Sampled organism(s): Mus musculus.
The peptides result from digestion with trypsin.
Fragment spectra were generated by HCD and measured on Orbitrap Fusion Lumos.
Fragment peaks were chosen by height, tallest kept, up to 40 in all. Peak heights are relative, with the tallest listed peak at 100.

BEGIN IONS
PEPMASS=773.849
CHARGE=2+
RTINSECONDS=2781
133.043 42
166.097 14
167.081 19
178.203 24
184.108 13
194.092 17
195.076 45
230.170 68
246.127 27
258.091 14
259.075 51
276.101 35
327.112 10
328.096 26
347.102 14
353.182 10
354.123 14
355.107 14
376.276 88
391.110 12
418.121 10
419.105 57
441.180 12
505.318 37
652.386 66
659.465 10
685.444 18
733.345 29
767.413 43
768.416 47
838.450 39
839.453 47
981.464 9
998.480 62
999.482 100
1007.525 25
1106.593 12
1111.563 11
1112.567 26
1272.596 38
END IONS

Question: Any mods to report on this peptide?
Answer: Yes, the peptide is modified: oxidation on M2, carbamidomethylation on C3, carbamidomethylation on C5 and a TMT 6/10/11-plex tag on K10.

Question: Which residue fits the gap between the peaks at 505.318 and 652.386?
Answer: Delta = 147.068; match: phenylalanine (F) (residue mass 147.068).

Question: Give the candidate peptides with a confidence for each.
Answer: QM[Oxidation]C[Carbamidomethyl]IC[Carbamidomethyl]ADFEK[TMT6plex] 0.99

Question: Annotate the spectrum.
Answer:
| m/z | ion |
|---|---|
| 133.043 | C(cam) immonium |
| 230.170 | whole tag |
| 258.091 | b2-H2O |
| 259.075 | b2-NH3 |
| 276.101 | b2 |
| 347.102 | int(C[Carbamidomethyl]AD) |
| 376.276 | y1 |
| 418.121 | b3-H2O |
| 419.105 | b3-NH3 |
| 505.318 | y2 |
| 652.386 | y3 |
| 767.413 | y4 |
| 838.450 | y5 |
| 998.480 | y6 |
| 1111.563 | y7 |

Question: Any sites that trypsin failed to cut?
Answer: No missed sites.

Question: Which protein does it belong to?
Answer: Aspartate--tRNA ligase, cytoplasmic (Dars1, Q922B2), residues 255 to 264.

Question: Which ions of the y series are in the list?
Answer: y1, y2, y3, y4, y5, y6 and y7.